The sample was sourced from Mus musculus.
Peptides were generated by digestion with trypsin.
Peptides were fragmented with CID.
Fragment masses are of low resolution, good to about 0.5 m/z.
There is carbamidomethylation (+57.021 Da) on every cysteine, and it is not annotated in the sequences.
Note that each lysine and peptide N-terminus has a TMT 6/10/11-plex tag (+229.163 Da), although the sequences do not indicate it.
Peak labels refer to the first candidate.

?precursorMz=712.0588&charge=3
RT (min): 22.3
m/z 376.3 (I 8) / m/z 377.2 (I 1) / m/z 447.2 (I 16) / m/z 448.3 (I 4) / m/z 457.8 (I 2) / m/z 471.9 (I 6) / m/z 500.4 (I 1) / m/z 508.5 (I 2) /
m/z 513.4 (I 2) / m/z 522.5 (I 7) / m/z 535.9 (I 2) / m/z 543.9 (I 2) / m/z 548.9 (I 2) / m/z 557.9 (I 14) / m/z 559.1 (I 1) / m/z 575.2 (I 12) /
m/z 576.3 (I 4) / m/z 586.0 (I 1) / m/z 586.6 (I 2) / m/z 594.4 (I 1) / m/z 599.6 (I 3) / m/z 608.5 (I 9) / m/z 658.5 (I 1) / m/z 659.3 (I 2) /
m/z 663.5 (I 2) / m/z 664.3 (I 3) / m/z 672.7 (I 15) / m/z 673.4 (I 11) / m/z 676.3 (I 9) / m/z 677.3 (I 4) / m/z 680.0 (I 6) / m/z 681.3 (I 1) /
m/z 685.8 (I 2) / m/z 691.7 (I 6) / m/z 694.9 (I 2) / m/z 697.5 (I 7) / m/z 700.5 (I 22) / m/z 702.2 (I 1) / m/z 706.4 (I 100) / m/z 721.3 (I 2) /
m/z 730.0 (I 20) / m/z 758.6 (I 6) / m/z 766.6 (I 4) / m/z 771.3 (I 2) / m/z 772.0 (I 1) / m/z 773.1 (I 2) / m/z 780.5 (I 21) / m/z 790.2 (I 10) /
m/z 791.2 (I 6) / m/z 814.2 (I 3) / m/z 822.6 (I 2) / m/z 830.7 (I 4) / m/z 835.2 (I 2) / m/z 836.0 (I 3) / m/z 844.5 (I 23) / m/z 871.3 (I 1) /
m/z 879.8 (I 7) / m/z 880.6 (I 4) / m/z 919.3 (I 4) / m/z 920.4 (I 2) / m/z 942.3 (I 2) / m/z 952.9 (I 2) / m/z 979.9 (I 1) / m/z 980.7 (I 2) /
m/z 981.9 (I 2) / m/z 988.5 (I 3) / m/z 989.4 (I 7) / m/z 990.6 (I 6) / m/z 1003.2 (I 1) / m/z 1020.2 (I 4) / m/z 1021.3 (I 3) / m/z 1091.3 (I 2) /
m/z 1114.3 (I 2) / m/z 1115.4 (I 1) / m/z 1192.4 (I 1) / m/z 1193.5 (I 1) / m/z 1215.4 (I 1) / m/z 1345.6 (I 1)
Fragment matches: {"y1 +K": 376.3, "y2 +A": 447.2, "y3 +Q": 575.2, "y4 +T": 676.3, "y5 +N": 790.2, "y6 +E": 919.3, "b6": 942.3, "b6(2+)": 471.9, "b8(2+) +TA": 557.9, "b9(2+) +T": 608.5, "b10(2+) +E": 672.7, "b11(2+) +N": 730.0, "b12(2+) +T": 780.5, "b13(2+) +Q": 844.5, "b14(2+) +A": 879.8, "b12-H2O(2+)": 771.3, "parent-H2O(3+)": 706.4, "y1 M+1": 377.2, "y2 M+1": 448.3, "y3 M+1": 576.3, "y4 M+1": 677.3, "y5 M+1": 791.2, "y6 M+1": 920.4}
Putative peptide: RNNSLQTATENTQAK - firm, 99%
Modifications: only the fixed ones | Explained intensity: 64% | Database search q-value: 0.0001 | Neutral mass: 2133.155 Da